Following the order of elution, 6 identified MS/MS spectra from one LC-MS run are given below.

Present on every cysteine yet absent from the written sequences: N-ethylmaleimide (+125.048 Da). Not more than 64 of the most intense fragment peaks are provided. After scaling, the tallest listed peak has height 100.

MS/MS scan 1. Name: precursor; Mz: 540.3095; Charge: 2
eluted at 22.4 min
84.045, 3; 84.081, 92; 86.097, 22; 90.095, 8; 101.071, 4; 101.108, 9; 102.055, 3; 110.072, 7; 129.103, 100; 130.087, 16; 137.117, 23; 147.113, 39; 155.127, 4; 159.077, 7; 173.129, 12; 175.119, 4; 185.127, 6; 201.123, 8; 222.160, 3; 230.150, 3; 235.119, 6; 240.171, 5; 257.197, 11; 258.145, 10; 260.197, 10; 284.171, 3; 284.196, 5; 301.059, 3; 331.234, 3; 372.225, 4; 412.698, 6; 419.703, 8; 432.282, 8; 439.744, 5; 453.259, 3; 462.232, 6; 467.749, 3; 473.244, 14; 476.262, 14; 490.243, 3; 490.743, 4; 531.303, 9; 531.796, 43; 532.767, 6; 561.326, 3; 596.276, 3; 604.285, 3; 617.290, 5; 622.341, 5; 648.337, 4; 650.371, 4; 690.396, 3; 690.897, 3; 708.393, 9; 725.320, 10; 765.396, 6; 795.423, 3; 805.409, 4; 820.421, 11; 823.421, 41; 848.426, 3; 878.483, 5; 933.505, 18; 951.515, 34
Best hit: KKDFETALK
Certainty: 99%
Other contenders: none close
PTMs: none | Mass error: +2.0 ppm | Matched intensity: 71% | Bond coverage: 8 of 8 | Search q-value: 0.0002 | Organism: Drosophila melanogaster
Fragment assignments:
| m/z | ion |
|---|---|
| 147.113 | y1 |
| 260.197 | y2 |
| 331.234 | y3 |
| 432.282 | y4 |
| 561.326 | y5 |
| 708.393 | y6 |
| 823.421 | y7 |
| 951.515 | y8 |
| 476.262 | y8²⁺ |
| 257.197 | b2 |
| 372.225 | b3 |
| 648.337 | b5 |
| 820.421 | b7 |
| 933.505 | b8 |
| 129.103 | y1-H2O |
| 130.087 | y1-NH3 |
| 805.409 | y7-H2O |
| 467.749 | y8-NH3²⁺ |
| 240.171 | b2-NH3 |
| 101.108 | a1 |
| 531.303 | prec-H2O²⁺ |
| 531.796 | prec-NH3²⁺ |
| 185.127 | internal AL |
| 84.045 | Imm-E-H2O |
| 84.081 | Imm-K-NH3 |
| 86.097 | Imm-L/I |
| 102.055 | Imm-E |

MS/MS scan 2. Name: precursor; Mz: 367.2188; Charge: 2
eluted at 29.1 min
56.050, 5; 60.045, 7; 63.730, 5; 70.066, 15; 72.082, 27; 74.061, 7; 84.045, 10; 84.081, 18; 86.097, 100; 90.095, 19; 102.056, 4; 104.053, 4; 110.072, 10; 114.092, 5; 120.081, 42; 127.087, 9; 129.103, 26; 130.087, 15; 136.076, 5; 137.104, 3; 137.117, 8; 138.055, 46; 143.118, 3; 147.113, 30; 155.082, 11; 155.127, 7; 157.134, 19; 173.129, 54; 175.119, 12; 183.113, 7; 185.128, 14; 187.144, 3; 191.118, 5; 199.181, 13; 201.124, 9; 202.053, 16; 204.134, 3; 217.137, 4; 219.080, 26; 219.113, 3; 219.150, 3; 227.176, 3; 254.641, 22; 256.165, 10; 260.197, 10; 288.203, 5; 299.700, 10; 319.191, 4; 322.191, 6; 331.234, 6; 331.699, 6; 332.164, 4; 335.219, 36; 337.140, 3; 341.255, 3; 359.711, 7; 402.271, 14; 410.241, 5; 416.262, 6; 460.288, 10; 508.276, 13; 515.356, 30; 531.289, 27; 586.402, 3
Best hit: AM(+15.99)IAAIK
Certainty: 99%
Other contenders: none close
PTMs: oxidation on M2 | Mass error: +3.6 ppm | Matched intensity: 41% | Bond coverage: 6 of 6 | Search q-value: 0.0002 | Organism: Drosophila melanogaster
Fragment assignments:
| m/z | ion |
|---|---|
| 147.113 | y1 |
| 260.197 | y2 |
| 331.234 | y3 |
| 402.271 | y4 |
| 515.356 | y5 |
| 331.699 | y6²⁺ |
| 219.080 | b2 |
| 332.164 | b3 |
| 129.103 | y1-H2O |
| 130.087 | y1-NH3 |
| 299.700 | y6-CH4SO²⁺ |
| 155.082 | b2-CH4SO |
| 410.241 | b5-CH4SO |
| 335.219 | prec-CH4SO²⁺ |
| 256.165 | internal IAA |
| 84.081 | Imm-K-NH3 |
| 86.097 | Imm-L/I |
| 104.053 | Imm-M |

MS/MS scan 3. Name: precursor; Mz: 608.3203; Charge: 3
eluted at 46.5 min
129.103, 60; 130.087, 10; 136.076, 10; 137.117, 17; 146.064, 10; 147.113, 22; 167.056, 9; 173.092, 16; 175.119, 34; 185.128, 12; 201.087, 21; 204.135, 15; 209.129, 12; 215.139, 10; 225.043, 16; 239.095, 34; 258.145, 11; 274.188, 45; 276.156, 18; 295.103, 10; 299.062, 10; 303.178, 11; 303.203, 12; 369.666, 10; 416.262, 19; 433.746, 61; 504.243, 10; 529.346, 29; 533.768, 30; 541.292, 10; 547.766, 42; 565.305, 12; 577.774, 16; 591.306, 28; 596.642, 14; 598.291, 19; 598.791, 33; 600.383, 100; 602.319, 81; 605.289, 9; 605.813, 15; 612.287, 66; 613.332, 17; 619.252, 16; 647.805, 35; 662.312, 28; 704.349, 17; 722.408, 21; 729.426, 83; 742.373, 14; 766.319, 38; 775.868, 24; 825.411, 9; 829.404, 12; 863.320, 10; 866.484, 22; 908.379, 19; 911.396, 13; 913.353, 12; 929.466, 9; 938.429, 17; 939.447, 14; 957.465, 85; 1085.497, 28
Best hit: ELVRDESQHEALIQR
Certainty: 99%
Other contenders: none close
PTMs: none | Mass error: +3.1 ppm | Matched intensity: 54% | Bond coverage: 11 of 14 | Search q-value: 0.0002 | Organism: Drosophila melanogaster
Fragment assignments:
| m/z | ion |
|---|---|
| 175.119 | y1 |
| 303.178 | y2 |
| 416.262 | y3 |
| 529.346 | y4 |
| 600.383 | y5 |
| 729.426 | y6 |
| 866.484 | y7 |
| 433.746 | y7²⁺ |
| 541.292 | y9²⁺ |
| 605.813 | y10²⁺ |
| 565.305 | y14³⁺ |
| 613.332 | b5 |
| 742.373 | b6 |
| 829.404 | b7 |
| 957.465 | b8 |
| 547.766 | b9²⁺ |
| 612.287 | b10²⁺ |
| 647.805 | b11²⁺ |
| 704.349 | b12²⁺ |
| 939.447 | b8-H2O |
| 215.139 | a2 |
| 929.466 | a8 |
| 602.319 | prec-H2O³⁺ |
| 173.092 | internal EA-CO |
| 185.128 | internal AL |
| 201.087 | internal EA |

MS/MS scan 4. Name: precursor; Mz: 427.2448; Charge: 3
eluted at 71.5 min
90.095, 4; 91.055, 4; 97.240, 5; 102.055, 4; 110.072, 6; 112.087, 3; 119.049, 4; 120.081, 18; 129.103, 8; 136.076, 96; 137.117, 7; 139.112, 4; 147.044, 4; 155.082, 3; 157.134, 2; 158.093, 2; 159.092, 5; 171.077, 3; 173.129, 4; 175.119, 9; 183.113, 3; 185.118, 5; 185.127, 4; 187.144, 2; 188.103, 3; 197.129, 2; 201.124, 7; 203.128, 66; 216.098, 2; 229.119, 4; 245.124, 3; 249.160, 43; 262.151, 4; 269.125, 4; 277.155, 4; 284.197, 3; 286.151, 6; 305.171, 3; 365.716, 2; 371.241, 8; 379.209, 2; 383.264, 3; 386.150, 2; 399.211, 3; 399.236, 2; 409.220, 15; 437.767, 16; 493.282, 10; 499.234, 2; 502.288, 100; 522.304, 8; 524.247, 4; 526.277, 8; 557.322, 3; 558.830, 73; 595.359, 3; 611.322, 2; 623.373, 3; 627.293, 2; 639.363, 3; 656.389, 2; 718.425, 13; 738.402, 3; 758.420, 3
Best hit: YIERPVLFSR
Certainty: 99%
Other contenders: none close
PTMs: none | Mass error: +3.2 ppm | Matched intensity: 66% | Bond coverage: 8 of 9 | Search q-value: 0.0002 | Organism: Drosophila melanogaster
Fragment assignments:
| m/z | ion |
|---|---|
| 175.119 | y1 |
| 262.151 | y2 |
| 409.220 | y3 |
| 522.304 | y4 |
| 718.425 | y6 |
| 437.767 | y7²⁺ |
| 502.288 | y8²⁺ |
| 558.830 | y9²⁺ |
| 277.155 | b2 |
| 758.420 | b6 |
| 158.093 | y1-NH3 |
| 245.124 | y2-NH3 |
| 493.282 | y8-H2O²⁺ |
| 249.160 | a2 |
| 197.129 | internal PV |
| 286.151 | internal ER |
| 399.236 | internal IER |
| 102.055 | Imm-E |
| 112.087 | Imm-R-NH3 |
| 120.081 | Imm-F |
| 136.076 | Imm-Y |
Likely interfering peptide: HTM(+15.99)LQVWPVR, charge 3, m/z 428.23; its peaks: y3 371.241, b3 386.150, b4 499.234, y4 557.322, b5 627.293, y5 656.389

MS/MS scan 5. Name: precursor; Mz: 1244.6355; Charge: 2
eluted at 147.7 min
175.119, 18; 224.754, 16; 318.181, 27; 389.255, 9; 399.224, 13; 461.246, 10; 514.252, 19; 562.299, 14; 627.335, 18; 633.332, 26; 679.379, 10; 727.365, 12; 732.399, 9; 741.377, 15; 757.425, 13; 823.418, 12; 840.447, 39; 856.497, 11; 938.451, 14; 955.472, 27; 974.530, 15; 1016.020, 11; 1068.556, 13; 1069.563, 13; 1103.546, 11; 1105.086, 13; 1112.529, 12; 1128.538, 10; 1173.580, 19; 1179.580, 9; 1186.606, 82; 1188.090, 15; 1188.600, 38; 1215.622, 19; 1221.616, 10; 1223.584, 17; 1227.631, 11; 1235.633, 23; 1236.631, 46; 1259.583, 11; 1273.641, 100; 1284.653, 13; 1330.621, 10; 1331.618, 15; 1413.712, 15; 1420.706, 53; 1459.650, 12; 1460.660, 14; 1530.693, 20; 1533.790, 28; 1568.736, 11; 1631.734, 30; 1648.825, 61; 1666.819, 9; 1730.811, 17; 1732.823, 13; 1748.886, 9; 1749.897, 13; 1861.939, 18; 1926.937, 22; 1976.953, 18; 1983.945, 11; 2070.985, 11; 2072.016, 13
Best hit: IPSTLDNVDLFSPDLEVATSAQR
Certainty: 99%
Other contenders: none close
PTMs: none | Mass error: +2.9 ppm | Matched intensity: 60% | Bond coverage: 16 of 22 | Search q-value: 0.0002 | Organism: Drosophila melanogaster
Fragment assignments:
| m/z | ion |
|---|---|
| 175.119 | y1 |
| 461.246 | y4 |
| 562.299 | y5 |
| 633.332 | y6 |
| 732.399 | y7 |
| 974.530 | y9 |
| 1186.606 | y11 |
| 1273.641 | y12 |
| 1420.706 | y13 |
| 1533.790 | y14 |
| 1648.825 | y15 |
| 1861.939 | y17 |
| 1976.953 | y18 |
| 1188.090 | y22²⁺ |
| 399.224 | b4 |
| 627.335 | b6 |
| 741.377 | b7 |
| 840.447 | b8 |
| 955.472 | b9 |
| 1068.556 | b10 |
| 1215.622 | b11 |
| 2072.016 | y19-H2O |
| 1179.580 | y22-NH3²⁺ |
| 823.418 | b8-NH3 |
| 938.451 | b9-NH3 |
| 1284.653 | b12-H2O |
| 1235.633 | prec-H2O²⁺ |
| 514.252 | internal PSTLD |
| 1069.563 | b10 iso1 |
| 1188.600 | y22²⁺ iso1 |

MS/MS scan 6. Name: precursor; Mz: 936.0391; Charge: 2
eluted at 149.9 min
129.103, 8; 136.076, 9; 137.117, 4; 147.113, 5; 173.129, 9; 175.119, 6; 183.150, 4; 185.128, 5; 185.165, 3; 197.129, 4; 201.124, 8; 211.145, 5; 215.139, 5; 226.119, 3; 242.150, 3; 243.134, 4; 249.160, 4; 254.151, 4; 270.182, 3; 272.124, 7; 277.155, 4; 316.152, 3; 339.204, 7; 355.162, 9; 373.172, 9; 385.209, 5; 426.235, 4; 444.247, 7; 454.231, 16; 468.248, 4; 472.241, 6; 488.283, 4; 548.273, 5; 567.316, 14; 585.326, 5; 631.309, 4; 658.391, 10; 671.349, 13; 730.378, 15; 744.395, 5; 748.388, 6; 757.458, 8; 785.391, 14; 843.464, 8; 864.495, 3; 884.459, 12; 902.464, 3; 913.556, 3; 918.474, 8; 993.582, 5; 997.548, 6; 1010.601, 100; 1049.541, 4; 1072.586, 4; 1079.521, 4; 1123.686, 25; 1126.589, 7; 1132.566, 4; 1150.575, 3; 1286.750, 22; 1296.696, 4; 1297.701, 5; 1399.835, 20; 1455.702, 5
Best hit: TVDGVLYLPGVVGLNNIK
Certainty: 99%
Other contenders: none close
PTMs: none | Mass error: +3.9 ppm | Matched intensity: 69% | Bond coverage: 12 of 17 | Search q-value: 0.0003 | Organism: Drosophila melanogaster
Fragment assignments:
| m/z | ion |
|---|---|
| 147.113 | y1 |
| 488.283 | y4 |
| 658.391 | y6 |
| 757.458 | y7 |
| 913.556 | y9 |
| 1010.601 | y10 |
| 1123.686 | y11 |
| 1286.750 | y12 |
| 1399.835 | y13 |
| 201.124 | b2 |
| 316.152 | b3 |
| 373.172 | b4 |
| 472.241 | b5 |
| 585.326 | b6 |
| 748.388 | b7 |
| 129.103 | y1-H2O |
| 993.582 | y10-NH3 |
| 355.162 | b4-H2O |
| 454.231 | b5-H2O |
| 567.316 | b6-H2O |
| 730.378 | b7-H2O |
| 843.464 | b8-H2O |
| 173.129 | a2 |
| 444.247 | a5 |
| 183.150 | internal LP-CO |
| 211.145 | internal LP |
| 249.160 | internal LY-CO |
| 254.151 | internal PGV |
| 270.182 | internal GVL |
| 272.124 | internal VDG |
| 277.155 | internal LY |
| 385.209 | internal DGVL |
| 136.076 | Imm-Y |

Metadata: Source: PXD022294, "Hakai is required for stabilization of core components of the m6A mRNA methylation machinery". The sample analysed here came from Drosophila melanogaster. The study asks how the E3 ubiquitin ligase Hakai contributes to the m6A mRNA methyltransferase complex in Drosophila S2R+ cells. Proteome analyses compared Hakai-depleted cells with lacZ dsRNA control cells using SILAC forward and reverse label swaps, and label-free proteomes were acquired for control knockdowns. Sample details: strain: S2R+; material: cells; silac mix: Hakai knockdown (heavy) vs lacZ control knockdown (light), forward. For digestion, trypsin was used. Instrument: Q Exactive Plus, HCD.